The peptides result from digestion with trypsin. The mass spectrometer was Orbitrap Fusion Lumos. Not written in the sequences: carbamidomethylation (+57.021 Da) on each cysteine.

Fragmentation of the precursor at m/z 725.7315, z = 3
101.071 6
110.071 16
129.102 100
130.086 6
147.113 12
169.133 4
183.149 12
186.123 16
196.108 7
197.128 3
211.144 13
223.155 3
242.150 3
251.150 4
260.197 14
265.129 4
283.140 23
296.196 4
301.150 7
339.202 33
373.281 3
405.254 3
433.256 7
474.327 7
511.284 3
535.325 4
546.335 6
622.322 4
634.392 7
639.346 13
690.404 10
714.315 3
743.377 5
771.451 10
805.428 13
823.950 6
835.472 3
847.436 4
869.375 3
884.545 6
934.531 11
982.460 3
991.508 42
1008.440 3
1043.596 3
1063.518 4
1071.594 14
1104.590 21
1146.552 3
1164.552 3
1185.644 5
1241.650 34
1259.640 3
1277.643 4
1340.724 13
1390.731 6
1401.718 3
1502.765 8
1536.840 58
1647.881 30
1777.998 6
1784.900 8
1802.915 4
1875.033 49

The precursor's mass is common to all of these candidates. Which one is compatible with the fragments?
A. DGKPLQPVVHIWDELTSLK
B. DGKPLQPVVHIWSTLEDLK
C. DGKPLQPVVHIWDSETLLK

It is C, DGKPLQPVVHIWDSETLLK.

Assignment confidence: almost certain
Ions assigned: 101.07 (imm Q); 110.07 (imm H); 129.10 (y1-H2O); 130.09 (y1-NH3); 147.11 (y1); 169.13 (int PV-CO); 183.15 (int PL-CO); 186.12 (int GK); 197.13 (int PV); 211.14 (int PL); 223.16 (int HI-CO); 242.15 (int LQ); 251.15 (int HI); 260.20 (y2); 283.14 (b3-H2O); 296.20 (int PVV); 301.15 (b3); 339.20 (int PLQ); 373.28 (y3); 433.26 (int PVVH); 474.33 (y4); 511.28 (b5); 535.33 (int PLQPV); 546.34 (int PVVHI); 622.32 (b6-NH3); 634.39 (int PLQPVV); 639.35 (b6); 690.40 (y6); 805.43 (y7); 823.95 (y14-H2O²⁺); 835.47 (b8); 934.53 (b9); 991.51 (y8); 1043.60 (a10); 1071.59 (b10); 1104.59 (y9); 1241.65 (y10); 1340.72 (y11); 1536.84 (y13); 1647.88 (y14-NH3); 1778.00 (y15); 1784.90 (b16-H2O); 1802.92 (b16); 1875.03 (y16)